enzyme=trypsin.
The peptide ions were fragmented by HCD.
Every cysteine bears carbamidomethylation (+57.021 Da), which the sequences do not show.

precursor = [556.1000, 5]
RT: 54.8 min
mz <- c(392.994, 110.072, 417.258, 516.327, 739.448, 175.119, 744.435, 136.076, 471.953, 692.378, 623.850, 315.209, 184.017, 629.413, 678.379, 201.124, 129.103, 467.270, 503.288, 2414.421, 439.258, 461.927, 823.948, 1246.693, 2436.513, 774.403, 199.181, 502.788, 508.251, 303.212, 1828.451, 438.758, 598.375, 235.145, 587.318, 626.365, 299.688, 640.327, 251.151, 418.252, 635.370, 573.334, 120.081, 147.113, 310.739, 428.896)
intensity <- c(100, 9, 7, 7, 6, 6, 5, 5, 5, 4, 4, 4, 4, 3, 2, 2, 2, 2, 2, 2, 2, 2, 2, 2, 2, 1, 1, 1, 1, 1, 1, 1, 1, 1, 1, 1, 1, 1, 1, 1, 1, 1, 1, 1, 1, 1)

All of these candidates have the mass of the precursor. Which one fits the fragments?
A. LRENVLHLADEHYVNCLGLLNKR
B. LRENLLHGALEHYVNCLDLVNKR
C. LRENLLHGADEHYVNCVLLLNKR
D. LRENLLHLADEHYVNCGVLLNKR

Candidate B, LRENLLHGALEHYVNCLDLVNKR. In terms of matched b and y ions, the counts are 3 for A, 17 for B, 8 for C and 6 for D.

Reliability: almost certain
Ion assignments:
y1 +R: 175.119
y2 +K: 303.212
y3 +N: 417.258
y4 +V: 516.327
y5 +L: 629.413
y5++: 315.209
y6 +D: 744.435
b5: 626.365
b6 +L: 739.448
b7++ +H: 438.758
b8++ +G: 467.270
b9++ +A: 502.788
b11 +LE: 1246.693
b11++: 623.850
b12++ +H: 692.378
b12+++: 461.927
b15+++ +YVN: 587.318
immonium H: 110.072
immonium Y: 136.076
b7++ M+1: 439.258
b9++ M+1: 503.288